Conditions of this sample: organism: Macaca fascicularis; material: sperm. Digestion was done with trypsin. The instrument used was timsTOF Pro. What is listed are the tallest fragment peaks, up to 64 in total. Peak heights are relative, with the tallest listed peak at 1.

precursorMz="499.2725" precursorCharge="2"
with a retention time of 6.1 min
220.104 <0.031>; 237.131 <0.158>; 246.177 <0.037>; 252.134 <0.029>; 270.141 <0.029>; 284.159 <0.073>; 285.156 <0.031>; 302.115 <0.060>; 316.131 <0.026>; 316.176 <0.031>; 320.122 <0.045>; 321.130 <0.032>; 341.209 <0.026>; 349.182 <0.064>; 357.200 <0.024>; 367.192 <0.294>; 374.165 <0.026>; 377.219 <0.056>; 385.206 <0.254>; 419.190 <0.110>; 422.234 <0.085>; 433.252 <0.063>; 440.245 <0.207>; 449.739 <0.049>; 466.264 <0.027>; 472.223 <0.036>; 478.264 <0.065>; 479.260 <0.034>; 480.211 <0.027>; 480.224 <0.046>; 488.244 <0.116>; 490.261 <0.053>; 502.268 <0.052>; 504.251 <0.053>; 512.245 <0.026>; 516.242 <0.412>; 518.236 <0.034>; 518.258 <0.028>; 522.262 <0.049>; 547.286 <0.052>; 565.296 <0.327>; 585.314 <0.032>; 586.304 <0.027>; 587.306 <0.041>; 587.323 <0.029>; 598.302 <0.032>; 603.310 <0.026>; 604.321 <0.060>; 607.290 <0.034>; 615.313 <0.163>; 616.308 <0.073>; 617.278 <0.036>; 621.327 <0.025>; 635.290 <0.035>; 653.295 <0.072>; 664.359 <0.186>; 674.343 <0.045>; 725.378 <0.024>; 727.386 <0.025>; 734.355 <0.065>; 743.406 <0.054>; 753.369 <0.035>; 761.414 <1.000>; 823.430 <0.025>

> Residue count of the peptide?
Residues: 9.

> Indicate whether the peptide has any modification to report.
No, nothing to report.

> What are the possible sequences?
VHPVSTMVK
Est. probability: 99%

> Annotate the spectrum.
761.414 y7, 516.242 int. PVSTM, 565.296 y5, 385.206 int. PVST, 664.359 y6, 615.313 int. PVSTMV, 237.131 b2, 419.190 int. VSTM, 284.159 int. PVS, 478.264 y4, 734.355 b7-H2O, 433.252 b4, 302.115 int. STM-H2O, 377.219 y3, 743.406 y7-H2O, 490.261 p-H2O²⁺, 502.268 b5-H2O, 547.286 y5-H2O, 449.739 y8²⁺, 320.122 int. STM, 246.177 y2, 316.176 b3-H2O, 603.310 b6-H2O, 621.327 b6

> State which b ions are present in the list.
b2, b4 and b6.

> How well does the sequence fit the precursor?
The m/z should be 499.2786 in theory, so the error is -12.2 ppm.

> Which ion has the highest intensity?
m/z 761.414: y7, the last 7 residues (PVSTMVK), charge 1+.

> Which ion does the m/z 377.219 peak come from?
The peak at m/z 377.219 is assigned to y3, which represents the last 3 residues (MVK), charge 1+.